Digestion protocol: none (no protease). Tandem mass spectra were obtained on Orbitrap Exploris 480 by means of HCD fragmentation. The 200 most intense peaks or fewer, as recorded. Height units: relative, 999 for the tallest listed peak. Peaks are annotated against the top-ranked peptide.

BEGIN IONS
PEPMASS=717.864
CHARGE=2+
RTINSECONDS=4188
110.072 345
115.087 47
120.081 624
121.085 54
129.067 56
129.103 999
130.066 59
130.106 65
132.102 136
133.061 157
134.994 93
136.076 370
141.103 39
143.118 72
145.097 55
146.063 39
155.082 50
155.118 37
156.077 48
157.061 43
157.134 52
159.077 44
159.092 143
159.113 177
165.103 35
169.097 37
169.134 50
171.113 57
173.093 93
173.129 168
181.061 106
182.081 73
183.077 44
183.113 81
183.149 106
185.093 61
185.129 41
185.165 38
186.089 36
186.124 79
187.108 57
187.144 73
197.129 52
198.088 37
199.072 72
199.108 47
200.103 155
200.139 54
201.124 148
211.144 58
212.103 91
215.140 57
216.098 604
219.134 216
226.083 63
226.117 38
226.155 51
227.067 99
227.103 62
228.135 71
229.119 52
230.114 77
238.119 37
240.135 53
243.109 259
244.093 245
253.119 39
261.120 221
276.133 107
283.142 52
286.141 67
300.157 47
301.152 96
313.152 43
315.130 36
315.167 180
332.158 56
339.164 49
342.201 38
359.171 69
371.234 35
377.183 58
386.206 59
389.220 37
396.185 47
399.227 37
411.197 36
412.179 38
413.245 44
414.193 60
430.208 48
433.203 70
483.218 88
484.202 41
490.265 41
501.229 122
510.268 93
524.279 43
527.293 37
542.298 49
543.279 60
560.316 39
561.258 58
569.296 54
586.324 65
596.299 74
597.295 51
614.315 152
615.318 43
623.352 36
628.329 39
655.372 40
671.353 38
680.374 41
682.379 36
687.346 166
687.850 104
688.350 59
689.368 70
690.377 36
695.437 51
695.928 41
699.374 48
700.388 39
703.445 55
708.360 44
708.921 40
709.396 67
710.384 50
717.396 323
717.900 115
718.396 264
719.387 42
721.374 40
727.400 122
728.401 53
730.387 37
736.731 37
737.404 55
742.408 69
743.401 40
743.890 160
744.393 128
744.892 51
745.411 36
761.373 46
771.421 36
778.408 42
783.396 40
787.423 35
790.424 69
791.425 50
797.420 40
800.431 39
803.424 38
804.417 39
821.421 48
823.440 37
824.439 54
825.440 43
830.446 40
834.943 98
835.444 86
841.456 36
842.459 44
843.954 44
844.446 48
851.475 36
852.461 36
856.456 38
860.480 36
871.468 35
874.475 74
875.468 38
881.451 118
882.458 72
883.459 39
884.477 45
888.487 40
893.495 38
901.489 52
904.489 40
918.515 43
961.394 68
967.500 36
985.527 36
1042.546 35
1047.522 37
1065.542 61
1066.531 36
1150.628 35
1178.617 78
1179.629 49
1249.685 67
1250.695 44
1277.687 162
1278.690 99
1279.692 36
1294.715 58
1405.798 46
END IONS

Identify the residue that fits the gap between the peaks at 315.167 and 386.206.
Observed 71.039, residue mass 71.037, matched to alanine (A).

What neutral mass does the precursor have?
That works out to 1433.713 Da: (m/z − 1.00728) × 2.

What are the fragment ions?
133.061  y1 +N
261.120  y2 +Q
332.158  y3 +A
433.203  y4 +T
561.258  y5 +Q
821.421  y7 +LF
216.098  b2 +SQ
315.167  b3 +V
386.206  b4 +A
501.229  b5 +D
614.315  b6 +I
727.400  b7 +L
874.475  b8 +F
243.109  y2-H2O
244.093  y2-NH3
315.130  y3-NH3
198.088  b2-H2O
199.072  b2-NH3
483.218  b5-H2O
484.202  b5-NH3
596.299  b6-H2O
597.295  b6-NH3
709.396  b7-H2O
856.456  b8-H2O
586.324  a6
283.142  QTA-H2O internal
286.141  VAD internal
300.157  ADI internal
301.152  QTA internal
342.201  DIL internal
359.171  FQT-H2O internal
377.183  FQT internal
389.220  LFQ internal
399.227  VADI internal
490.265  LFQT internal
120.081  imm. F
121.085  imm. F M+1
615.318  b6 M+1
728.401  b7 M+1

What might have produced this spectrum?
SQVADILFQTAQN, 99%

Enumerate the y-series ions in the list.
y1, y2, y3, y4, y5 and y7.